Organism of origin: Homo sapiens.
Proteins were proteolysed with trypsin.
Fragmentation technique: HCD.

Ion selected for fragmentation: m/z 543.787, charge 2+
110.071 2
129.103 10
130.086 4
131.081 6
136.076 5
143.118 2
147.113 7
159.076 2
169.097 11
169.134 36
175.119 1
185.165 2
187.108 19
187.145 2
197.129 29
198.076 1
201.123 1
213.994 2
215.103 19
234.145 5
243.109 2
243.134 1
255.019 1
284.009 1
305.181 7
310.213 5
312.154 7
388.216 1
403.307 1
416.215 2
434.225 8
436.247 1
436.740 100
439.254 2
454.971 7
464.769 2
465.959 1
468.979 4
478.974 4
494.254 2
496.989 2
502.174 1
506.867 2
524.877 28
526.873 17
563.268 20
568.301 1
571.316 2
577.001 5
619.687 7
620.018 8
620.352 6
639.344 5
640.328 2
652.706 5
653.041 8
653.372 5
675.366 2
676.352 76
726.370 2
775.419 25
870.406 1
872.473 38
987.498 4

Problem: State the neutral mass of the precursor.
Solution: From (m/z − 1.00728) × 2 we get 1085.559 Da.

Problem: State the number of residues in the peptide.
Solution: Its length is 10 residues.

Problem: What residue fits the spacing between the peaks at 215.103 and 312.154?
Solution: Subtraction gives 97.051, which matches the residue mass of proline (P) (97.053).

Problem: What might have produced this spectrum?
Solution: VDPVIEQ[Deamidated]ASK
Reliability: 0.99
Not ruled out: none close

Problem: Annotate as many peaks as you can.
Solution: 129.103 y1-H2O; 130.086 y1-NH3; 131.081 internal-AS-CO; 147.113 y1; 159.076 internal-AS; 169.134 internal-PV-CO; 187.108 a2; 197.129 internal-PV; 215.103 b2; 234.145 y2; 243.134 internal-IE; 305.181 y3; 310.213 internal-PVI; 312.154 b3; 388.216 y7 2+; 416.215 y4-H2O; 434.225 y4; 436.740 y8 2+; 439.254 internal-PVIE; 494.254 y9 2+; 563.268 y5; 568.301 internal-PVIEQ[Deamidated]; 676.352 y6; 775.419 y7; 872.473 y8; 987.498 y9